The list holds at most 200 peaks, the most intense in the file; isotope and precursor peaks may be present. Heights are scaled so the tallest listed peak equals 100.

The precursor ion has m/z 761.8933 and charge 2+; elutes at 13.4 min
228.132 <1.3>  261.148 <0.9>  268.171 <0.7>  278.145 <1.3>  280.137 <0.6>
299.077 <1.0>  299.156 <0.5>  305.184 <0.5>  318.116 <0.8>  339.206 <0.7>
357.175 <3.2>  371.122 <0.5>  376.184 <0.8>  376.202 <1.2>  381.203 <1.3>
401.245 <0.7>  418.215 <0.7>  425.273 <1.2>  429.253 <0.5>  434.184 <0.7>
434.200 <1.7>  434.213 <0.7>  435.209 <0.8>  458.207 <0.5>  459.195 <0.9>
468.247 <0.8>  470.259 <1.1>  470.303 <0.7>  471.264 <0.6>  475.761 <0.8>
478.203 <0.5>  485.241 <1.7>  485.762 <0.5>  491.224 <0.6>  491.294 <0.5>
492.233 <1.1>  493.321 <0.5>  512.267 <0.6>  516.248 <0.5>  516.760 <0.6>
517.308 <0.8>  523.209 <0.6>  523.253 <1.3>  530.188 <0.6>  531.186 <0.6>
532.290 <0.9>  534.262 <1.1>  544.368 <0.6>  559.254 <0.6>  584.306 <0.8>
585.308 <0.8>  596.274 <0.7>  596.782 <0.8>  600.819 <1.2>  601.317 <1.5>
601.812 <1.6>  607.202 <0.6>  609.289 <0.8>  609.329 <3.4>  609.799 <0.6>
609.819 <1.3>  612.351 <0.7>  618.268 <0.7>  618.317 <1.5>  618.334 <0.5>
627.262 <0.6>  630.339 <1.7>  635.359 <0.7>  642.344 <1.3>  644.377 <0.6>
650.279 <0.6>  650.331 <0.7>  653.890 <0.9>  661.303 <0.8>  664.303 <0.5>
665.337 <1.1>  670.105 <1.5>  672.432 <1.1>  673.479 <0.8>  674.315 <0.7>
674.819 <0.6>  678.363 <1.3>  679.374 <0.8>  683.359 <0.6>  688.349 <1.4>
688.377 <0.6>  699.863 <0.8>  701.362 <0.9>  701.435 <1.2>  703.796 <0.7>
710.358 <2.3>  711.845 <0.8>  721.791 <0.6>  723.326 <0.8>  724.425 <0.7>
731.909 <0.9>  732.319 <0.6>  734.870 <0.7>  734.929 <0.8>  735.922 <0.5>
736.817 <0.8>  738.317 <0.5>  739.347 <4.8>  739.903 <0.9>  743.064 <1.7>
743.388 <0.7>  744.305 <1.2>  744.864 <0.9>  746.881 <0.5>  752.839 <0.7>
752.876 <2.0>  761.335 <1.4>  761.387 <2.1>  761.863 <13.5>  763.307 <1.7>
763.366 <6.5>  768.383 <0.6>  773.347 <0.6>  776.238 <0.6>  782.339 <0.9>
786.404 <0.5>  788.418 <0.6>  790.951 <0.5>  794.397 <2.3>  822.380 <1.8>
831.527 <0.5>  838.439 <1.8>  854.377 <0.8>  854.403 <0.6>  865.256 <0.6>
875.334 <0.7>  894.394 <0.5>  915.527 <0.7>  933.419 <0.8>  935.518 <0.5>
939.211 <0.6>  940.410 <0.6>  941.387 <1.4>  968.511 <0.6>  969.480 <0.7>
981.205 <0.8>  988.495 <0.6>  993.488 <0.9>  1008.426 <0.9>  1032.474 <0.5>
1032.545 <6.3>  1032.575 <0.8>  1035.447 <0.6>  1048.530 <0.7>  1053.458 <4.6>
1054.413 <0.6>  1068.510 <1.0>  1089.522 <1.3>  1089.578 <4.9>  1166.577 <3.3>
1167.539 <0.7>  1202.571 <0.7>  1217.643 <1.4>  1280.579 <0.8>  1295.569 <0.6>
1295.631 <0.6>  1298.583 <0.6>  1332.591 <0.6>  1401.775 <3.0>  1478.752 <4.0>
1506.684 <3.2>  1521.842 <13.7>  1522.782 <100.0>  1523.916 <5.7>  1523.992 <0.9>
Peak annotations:
  278.145 a(2)
  434.200 b(3)
  468.247 y(8)++
  491.224 b(4)
  600.819 y(11)-NH3++
  601.317 b(11)-H2O++
  601.812 b(11)-NH3++
  609.329 y(11)++
  644.377 y(5)
  752.876 precursor-H2O++
  822.380 b(7)
  838.439 y(7)
  1032.545 y(9)
  1089.578 y(10)
  1202.571 b(11)-NH3
  1217.643 y(11)
Peptide matches:
  (+57.02)-TFQGPPHGIQVER [35%]

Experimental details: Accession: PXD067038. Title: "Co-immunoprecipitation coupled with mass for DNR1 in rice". The sample is from Oryza sativa. Experimental condition: strain: Zhonghua 11; genotype: pAct::DNR1-Flag transgenic; treatment: anti-Flag co-immunoprecipitation of DNR1-Flag; extract: anti-Flag immunoprecipitate, gel band. Protease: trypsin. Tandem mass spectra were obtained on autoflex by means of CID fragmentation.